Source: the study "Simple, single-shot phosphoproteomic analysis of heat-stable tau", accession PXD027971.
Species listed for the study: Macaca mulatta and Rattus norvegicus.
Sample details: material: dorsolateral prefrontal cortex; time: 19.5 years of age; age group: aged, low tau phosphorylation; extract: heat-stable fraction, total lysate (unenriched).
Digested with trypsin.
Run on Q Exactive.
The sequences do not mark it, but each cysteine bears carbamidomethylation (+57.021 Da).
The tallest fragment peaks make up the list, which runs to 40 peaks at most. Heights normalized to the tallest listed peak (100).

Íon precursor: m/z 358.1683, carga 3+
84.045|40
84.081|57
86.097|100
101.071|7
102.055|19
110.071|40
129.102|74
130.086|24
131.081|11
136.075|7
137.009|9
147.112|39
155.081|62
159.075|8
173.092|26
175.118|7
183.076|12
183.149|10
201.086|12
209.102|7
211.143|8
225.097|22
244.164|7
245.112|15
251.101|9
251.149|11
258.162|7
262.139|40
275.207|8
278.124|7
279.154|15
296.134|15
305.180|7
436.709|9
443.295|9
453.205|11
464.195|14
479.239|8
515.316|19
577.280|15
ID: EASAHISDDK
Confidence: 0.99
PTMs: none; Elemental formula: C43H69N13O19; Calculated mass: 1071.4833 Da; Mass error: -0.2 ppm; Matched intensity: 73%; Cleavages seen: 5 of 9; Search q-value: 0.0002; Observed mass: 1071.483 Da; Stretches of unproven order: E1-A2, S3-H5, S7-D8
Fragment matches: imm. E-H2O (84.045), imm. K-NH3 (84.081), imm. L/I (86.097), a1 (102.055), imm. H (110.071), y1-H2O (129.102), y1-NH3 (130.086), AS-CO internal (131.081), y1 (147.112), AS internal (159.075), a2 (173.092), b2-H2O (183.076), b2 (201.086), AH internal (209.102), y2-NH3 (245.112), HI internal (251.149), y2 (262.139), SAH-H2O internal (278.124), SAH internal (296.134), y8++ (436.709), HISD internal (453.205), y4 (464.195), y5 (577.280)